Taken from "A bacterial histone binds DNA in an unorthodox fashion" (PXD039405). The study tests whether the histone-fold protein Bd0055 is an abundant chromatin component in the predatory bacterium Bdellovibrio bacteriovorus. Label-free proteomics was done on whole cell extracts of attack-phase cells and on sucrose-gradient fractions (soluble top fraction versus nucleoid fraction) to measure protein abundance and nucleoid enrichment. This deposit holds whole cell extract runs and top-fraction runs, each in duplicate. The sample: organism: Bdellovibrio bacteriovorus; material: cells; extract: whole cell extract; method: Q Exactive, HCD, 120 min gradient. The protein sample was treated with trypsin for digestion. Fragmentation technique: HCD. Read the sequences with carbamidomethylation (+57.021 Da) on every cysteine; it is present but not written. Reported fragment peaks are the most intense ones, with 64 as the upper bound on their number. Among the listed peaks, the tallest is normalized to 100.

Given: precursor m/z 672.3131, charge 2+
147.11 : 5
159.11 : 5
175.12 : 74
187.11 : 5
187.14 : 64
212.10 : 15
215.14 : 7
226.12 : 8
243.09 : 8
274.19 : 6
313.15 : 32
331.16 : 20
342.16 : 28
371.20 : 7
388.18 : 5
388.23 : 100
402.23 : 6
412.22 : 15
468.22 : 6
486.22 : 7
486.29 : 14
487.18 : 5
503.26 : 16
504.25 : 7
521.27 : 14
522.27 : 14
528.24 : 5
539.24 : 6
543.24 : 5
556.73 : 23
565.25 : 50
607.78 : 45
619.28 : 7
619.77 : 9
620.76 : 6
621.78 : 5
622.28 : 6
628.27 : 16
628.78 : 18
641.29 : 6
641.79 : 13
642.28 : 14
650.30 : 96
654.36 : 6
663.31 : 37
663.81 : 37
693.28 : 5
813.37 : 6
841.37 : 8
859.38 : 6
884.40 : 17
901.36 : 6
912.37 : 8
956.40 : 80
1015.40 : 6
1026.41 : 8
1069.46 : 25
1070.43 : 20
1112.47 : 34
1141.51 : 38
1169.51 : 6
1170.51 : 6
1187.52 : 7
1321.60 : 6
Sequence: TLPNYTEDNVR, carrying a sodium ion in place of a proton (+21.982 Da) at an undetermined site
Certainty: 90%
Other candidates: none found
Fragment matches: {"175.12": "y1", "187.14": "a2", "212.10": "int. PN", "215.14": "b2", "274.19": "y2", "371.20": "y3-NH3", "388.23": "y3", "486.22": "y4-NH3", "503.26": "y4", "556.73": "y9-NH3²⁺", "565.25": "y9²⁺", "621.78": "y10²⁺", "622.28": "y10²⁺ 13C", "663.31": "parent-H2O²⁺", "663.81": "parent-NH3²⁺", "813.37": "a7", "841.37": "b7", "901.36": "y7-NH3", "956.40": "b8", "1015.40": "y8-NH3", "1070.43": "b9", "1112.47": "y9-NH3", "1141.51": "a10", "1169.51": "b10", "1170.51": "b10 13C"}